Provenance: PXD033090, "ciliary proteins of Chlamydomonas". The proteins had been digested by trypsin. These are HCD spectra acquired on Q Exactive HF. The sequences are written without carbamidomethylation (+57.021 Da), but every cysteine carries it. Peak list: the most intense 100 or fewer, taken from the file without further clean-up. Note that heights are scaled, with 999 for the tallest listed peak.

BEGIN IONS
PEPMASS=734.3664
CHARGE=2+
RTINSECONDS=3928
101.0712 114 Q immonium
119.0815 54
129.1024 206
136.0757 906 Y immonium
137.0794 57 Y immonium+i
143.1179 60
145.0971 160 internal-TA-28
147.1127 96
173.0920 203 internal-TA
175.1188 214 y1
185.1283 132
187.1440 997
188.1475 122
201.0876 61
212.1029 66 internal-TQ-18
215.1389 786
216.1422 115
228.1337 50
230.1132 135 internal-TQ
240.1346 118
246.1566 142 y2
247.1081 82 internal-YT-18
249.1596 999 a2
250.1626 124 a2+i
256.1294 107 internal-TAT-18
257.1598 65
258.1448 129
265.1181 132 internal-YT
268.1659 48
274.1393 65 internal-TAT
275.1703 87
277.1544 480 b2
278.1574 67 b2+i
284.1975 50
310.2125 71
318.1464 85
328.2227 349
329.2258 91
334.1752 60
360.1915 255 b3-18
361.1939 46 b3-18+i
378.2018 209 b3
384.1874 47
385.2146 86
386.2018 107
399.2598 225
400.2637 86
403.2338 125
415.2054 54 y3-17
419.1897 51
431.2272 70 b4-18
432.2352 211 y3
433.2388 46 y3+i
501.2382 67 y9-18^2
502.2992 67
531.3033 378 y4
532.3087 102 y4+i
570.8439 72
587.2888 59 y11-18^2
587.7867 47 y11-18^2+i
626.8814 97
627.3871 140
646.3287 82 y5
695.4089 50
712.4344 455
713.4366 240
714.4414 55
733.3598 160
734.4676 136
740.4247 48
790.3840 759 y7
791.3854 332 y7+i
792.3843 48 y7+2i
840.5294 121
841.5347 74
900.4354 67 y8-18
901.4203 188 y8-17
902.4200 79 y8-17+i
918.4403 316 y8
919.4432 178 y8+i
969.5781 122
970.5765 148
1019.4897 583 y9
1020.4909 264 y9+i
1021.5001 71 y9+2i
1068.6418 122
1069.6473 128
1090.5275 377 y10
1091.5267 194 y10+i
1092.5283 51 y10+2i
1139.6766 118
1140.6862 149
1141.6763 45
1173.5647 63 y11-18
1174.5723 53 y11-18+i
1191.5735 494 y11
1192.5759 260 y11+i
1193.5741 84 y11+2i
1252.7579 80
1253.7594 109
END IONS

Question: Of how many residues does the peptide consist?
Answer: The peptide is 13 residues long.

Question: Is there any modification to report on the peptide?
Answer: Negative.

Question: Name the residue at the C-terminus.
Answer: Arginine, R.

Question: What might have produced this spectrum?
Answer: {"LYTATQGSDVWAR": 0.99}
Probably mixed in: TILAVEKPLVQQK, 2+, precursor 733.95. Ions: 147.1127 y1; 215.1389 b2; 275.1703 y2; 328.2227 b3; 399.2598 b4; 502.2992 y4; 712.4344 y6; 840.5294 y7; 969.5781 y8; 1068.6418 y9; 1139.6766 y10; 1252.7579 y11